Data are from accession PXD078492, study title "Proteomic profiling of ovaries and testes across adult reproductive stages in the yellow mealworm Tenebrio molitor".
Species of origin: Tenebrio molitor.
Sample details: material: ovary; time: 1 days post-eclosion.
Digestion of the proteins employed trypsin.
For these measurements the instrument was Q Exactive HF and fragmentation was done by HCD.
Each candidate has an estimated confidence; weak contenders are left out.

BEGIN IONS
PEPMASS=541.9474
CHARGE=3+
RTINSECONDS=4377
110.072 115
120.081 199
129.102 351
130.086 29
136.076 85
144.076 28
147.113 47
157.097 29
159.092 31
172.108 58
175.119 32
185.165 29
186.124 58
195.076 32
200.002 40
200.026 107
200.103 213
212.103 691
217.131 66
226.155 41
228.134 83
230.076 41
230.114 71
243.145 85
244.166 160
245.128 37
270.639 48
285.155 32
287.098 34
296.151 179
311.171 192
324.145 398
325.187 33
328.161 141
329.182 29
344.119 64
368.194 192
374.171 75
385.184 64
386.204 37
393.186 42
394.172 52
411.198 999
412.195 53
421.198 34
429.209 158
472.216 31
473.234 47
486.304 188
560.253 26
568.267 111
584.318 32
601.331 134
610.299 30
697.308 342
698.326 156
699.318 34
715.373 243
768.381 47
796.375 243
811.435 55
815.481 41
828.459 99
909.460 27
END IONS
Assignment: HWPFEVLNDGGKPK
P(correct): 99%
Mods: none; Elemental formula: C76H110N20O20; Calculated mass: 1622.8205 Da; Mass error: -0.1 ppm; Matched intensity: 45%; Bond coverage: 10 of 13; Protein's organism: Tenebrio molitor
Matched peaks: b2 at 324.145, y1-H2O at 129.102, b5 at 697.308, y7 at 715.373, b6 at 796.375, imm(F) at 120.081, y5 at 486.304, a2 at 296.151, y2 at 244.166, y6 at 601.331, imm(H) at 110.072, b4 at 568.267, y8 at 828.459, internal GGK at 243.145, internal PFE at 374.171, internal NDGG at 344.119, y8-NH3 at 811.435, y1 at 147.113, a6 at 768.381, internal DGG at 230.076, y2-H2O at 226.155, internal NDG at 287.098, b3 at 421.198, imm(W) at 159.092, y1-NH3 at 130.086, b7 at 909.460, internal WPFE at 560.253